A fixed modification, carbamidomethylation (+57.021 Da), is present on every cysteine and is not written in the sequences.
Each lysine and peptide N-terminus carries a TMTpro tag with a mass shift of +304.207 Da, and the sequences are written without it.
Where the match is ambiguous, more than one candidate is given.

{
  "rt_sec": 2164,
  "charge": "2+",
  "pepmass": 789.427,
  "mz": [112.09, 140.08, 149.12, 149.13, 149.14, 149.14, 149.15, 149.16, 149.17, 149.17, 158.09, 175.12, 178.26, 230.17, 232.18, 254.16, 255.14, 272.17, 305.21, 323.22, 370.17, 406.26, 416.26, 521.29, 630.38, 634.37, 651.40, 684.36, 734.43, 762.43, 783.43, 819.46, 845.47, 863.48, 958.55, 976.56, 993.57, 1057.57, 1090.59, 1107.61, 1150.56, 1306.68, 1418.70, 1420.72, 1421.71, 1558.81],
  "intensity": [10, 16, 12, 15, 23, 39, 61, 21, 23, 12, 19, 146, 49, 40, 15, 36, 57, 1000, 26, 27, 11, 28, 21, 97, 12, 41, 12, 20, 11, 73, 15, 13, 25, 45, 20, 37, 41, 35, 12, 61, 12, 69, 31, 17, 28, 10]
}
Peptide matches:
  TDLQTITNDPR (0.99)
Mods: only the fixed ones | Molecular formula: C60[13C]7H113N17[15N]2O24 | Theoretical neutral mass: 1576.8381 Da | Cleavages seen: 8 of 10 | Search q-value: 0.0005
Fragment matches: 112.09 = immonium R-NH3, 158.09 = y1-NH3, 175.12 = y1, 254.16 = y2-H2O, 255.14 = y2-NH3, 272.17 = y2, 305.21 = cleaved tag, 370.17 = y3-NH3, 406.26 = b1, 521.29 = b2, 634.37 = b3, 734.43 = a4, 762.43 = b4, 845.47 = b5-H2O, 863.48 = b5, 958.55 = b6-H2O, 976.56 = b6, 1057.57 = y9, 1306.68 = b9

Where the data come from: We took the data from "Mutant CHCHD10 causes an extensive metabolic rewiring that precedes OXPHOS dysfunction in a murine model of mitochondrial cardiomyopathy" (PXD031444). The sample derives from Mus musculus. The peptides come from proteins digested with trypsin. For these measurements the instrument was Orbitrap Fusion Lumos and fragmentation was done by HCD.